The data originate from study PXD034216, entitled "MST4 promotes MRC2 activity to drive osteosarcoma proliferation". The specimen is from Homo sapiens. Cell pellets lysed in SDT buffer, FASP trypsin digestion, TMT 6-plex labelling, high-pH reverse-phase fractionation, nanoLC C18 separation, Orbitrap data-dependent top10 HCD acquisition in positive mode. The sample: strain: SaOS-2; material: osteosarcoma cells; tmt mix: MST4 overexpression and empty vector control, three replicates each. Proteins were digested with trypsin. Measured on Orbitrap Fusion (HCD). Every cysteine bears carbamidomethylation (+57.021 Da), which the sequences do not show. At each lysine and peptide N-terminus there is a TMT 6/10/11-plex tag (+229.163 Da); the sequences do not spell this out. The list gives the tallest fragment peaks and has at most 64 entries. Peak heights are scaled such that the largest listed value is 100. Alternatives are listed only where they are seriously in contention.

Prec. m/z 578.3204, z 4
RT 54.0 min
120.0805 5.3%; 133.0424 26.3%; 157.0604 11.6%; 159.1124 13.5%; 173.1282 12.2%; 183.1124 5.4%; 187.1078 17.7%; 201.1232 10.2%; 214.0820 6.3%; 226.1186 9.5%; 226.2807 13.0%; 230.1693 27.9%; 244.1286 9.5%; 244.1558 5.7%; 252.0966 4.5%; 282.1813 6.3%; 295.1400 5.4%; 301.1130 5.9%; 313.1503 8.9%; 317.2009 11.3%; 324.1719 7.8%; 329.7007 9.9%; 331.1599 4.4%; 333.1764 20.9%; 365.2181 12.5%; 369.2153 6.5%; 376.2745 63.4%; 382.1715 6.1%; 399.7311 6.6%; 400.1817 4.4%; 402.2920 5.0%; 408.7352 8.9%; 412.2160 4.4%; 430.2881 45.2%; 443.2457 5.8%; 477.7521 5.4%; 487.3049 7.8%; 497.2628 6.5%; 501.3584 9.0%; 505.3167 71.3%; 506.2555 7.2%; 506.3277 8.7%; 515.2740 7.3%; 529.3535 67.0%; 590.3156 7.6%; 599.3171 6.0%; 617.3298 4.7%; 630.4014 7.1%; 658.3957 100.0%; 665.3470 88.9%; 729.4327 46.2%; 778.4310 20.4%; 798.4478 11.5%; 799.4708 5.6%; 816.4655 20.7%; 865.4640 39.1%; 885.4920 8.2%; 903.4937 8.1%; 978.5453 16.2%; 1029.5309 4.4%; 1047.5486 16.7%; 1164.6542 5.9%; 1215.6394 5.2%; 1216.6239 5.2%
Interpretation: SLVEASSSGVSVLSLCEK
Est. probability: 99%
Mods: only the fixed ones
Matched intensity: 81%
Backbone bonds with an ion: 15 of 17
Neutral mass: 2309.252 Da
Residues whose order the peaks leave open: S8-G9, S11-V12
Peak labels: y1 (376.2745), y2 (505.3167), y3 (665.3470), y3++ (333.1764), y4 (778.4310), y5 (865.4640), y6 (978.5453), y8 (1164.6542), b1 (317.2009), b2 (430.2881), b3 (529.3535), b4 (658.3957), b5 (729.4327), b6 (816.4655), b7 (903.4937), b9 (1047.5486), y2-H2O (487.3049), y2-H2O++ (244.1558), y3-H2O++ (324.1719), b6-H2O (798.4478), b7-H2O (885.4920), b9-H2O (1029.5309), b11-H2O (1215.6394), a2 (402.2920), a3 (501.3584), a4 (630.4014), int(VS-CO) (159.1124), int(LS-CO) (173.1282), int(LS-H2O) (183.1124), int(VS) (187.1078), int(LS) (201.1232), int(SGV-H2O) (226.1186), int(SGV) (244.1286), int(SSGV) (331.1599), imm. C(cam) (133.0424), tag ion (230.1693)